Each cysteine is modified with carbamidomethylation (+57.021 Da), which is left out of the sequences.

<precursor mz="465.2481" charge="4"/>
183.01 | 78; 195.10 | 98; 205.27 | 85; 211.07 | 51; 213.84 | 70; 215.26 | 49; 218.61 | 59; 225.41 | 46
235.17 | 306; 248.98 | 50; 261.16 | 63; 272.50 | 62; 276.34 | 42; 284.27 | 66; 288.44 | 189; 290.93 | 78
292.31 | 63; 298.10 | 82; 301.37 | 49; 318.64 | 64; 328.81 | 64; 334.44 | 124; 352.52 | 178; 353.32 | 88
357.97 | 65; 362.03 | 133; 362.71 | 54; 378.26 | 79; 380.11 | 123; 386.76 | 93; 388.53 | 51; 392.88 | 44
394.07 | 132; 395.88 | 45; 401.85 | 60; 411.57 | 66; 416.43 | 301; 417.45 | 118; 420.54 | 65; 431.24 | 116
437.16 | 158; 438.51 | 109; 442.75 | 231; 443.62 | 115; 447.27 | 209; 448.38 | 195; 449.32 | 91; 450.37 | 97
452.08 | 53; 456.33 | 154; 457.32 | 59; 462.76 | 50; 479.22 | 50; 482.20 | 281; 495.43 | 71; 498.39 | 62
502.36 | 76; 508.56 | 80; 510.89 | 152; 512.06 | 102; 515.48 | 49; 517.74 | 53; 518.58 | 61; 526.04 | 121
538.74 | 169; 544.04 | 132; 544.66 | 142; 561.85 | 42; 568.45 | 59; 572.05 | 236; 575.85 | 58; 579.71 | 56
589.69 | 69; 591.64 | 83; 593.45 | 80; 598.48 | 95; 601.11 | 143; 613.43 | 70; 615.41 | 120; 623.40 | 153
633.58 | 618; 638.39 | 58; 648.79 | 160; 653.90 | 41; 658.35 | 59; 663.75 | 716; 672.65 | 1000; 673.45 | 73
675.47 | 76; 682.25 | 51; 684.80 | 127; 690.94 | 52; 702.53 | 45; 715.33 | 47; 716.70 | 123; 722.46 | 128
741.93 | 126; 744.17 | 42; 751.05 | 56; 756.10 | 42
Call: AAHGGPAFEPHATVVGAIR (85%)
Modified residues: none
Calculated mass: 1856.9646 Da
Error: -0.7 ppm
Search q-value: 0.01
Measured neutral mass: 1856.963 Da
Residues whose order the peaks leave open: A1-P6, A7-E9, P10-V14, G16-A17, I18-R19
Ions assigned: 672.65 = b14^2, 663.75 = b14-H2O^2, 416.43 = y4, 288.44 = y2, 510.89 = y10^2, 394.07 = y8^2 or b5, 684.80 = y13^2, 417.45 = y4 13C, 515.48 = y5

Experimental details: Source species: Oryza sativa. The sample: material: undifferentiated cultured cells; extract: tryptic digest. The protein sample was treated with trypsin for digestion. The instrument in this experiment was LTQ Orbitrap. Fragments were measured at unit resolution, so match them within 0.5 m/z.